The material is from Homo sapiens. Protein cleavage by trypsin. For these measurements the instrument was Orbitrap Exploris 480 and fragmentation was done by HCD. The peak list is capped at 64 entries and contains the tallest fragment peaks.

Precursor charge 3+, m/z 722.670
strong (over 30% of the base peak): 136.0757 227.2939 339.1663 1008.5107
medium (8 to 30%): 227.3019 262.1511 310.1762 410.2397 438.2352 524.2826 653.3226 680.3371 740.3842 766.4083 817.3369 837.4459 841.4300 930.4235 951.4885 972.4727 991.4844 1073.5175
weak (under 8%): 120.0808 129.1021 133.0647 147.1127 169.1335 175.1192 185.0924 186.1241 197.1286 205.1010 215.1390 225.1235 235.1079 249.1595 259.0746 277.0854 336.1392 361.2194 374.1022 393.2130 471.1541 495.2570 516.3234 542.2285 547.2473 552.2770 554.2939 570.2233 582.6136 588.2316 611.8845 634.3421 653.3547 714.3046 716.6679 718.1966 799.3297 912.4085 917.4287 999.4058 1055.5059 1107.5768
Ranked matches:
1. EM(+15.99)DPVTQLYTMTSTLEYK - 99%
Modified residues: oxidation on M2 | Molecular formula: C94H148N20O34S2 | Theoretical neutral mass: 2164.9908 Da | Bonds covered: 11 of 17 | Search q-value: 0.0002 | Protein: CD166 antigen (ALCAM, Q13740) | Residues: 191-208 | Precursor neutral mass: 2164.988 Da | Residues whose order the peaks leave open: E1-M2, D3-V5, T6-Q7, T14-E16
What each peak is:
147.1127  y1
310.1762  y2
653.3547  y5
740.3842  y6
841.4300  y7
972.4727  y8
1073.5175  y9
277.0854  b2
588.2316  b5
817.3369  b7
930.4235  b8
129.1021  y1-H2O
1055.5059  y9-H2O
259.0746  b2-H2O
374.1022  b3-H2O
471.1541  b4-H2O
570.2233  b5-H2O
799.3297  b7-H2O
912.4085  b8-H2O
716.6679  p-H2O(3+)
136.0757  Y immonium